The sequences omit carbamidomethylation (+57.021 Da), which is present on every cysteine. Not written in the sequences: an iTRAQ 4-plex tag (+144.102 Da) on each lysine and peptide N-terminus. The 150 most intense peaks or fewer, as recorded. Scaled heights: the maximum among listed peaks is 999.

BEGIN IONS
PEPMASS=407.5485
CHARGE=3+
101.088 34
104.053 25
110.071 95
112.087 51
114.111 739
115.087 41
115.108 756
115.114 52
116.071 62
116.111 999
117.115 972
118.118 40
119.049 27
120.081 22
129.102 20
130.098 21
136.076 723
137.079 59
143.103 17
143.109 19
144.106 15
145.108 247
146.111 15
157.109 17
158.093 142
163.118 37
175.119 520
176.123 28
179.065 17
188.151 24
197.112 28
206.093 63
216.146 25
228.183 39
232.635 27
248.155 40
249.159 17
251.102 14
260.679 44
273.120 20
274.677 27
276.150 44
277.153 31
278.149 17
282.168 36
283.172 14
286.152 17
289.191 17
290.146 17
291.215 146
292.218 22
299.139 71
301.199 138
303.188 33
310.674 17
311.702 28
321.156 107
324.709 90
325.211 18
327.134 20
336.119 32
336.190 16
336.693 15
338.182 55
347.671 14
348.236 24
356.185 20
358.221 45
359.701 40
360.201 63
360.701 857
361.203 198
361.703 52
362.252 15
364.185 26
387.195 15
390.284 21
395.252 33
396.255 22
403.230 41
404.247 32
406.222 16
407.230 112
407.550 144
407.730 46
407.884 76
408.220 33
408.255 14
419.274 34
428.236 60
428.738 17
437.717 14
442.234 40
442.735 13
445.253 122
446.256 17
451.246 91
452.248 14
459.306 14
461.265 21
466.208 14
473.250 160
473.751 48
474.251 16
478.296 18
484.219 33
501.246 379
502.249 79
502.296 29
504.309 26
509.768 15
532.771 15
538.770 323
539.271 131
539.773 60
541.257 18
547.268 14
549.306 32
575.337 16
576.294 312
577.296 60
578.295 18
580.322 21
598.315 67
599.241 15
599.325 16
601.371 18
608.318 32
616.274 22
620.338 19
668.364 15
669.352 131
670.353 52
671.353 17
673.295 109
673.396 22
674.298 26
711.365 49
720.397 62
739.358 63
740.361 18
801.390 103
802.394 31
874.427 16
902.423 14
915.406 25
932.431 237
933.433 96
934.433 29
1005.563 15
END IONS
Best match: MKGDYYR (confidence 0.99)
Theoretical neutral mass: 1219.6263 Da; Explained intensity: 66%; Backbone bonds with an ion: 6 of 6; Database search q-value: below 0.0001; Residues whose order the peaks leave open: none
Ion assignments: {"104.05": "M immonium", "112.09": "R-NH3 immonium", "114.11": "reporter", "115.11": "reporter", "115.11": "reporter", "116.11": "reporter", "117.12": "reporter", "118.12": "reporter isotope", "136.08": "Y immonium", "137.08": "Y immonium isotope", "145.11": "tag ion", "146.11": "tag ion isotope", "157.11": "y1-H2O", "158.09": "y1-NH3", "175.12": "y1", "176.12": "y1 isotope", "248.16": "a1", "249.16": "a1 isotope", "274.68": "b2 2+", "276.15": "b1", "299.14": "int. YY-CO", "303.19": "b3 2+", "321.16": "y2-NH3", "327.13": "int. YY", "336.12": "int. GDY", "338.18": "y2", "360.70": "b4 2+", "361.20": "b4 2+ isotope", "361.70": "b4 2+ 2nd isotope", "407.55": "precursor 3+", "407.88": "precursor 3+ isotope", "408.22": "precursor 3+ 2nd isotope", "442.23": "b5 2+", "442.74": "b5 2+ isotope", "445.25": "int. KGD", "446.26": "int. KGD isotope", "473.25": "y6 2+", "473.75": "y6 2+ isotope", "474.25": "y6 2+ 2nd isotope", "484.22": "y3-NH3", "501.25": "y3", "502.25": "y3 isotope", "599.24": "y4-NH3", "608.32": "int. KGDY", "616.27": "y4", "673.30": "y5", "674.30": "y5 isotope", "720.40": "b4"}

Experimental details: Species sampled: Mus musculus. Conditions of this sample: material: sperm; itraq mix: Cmtm4 knockout and wild type. Digested with trypsin. Instrument of acquisition: Q Exactive.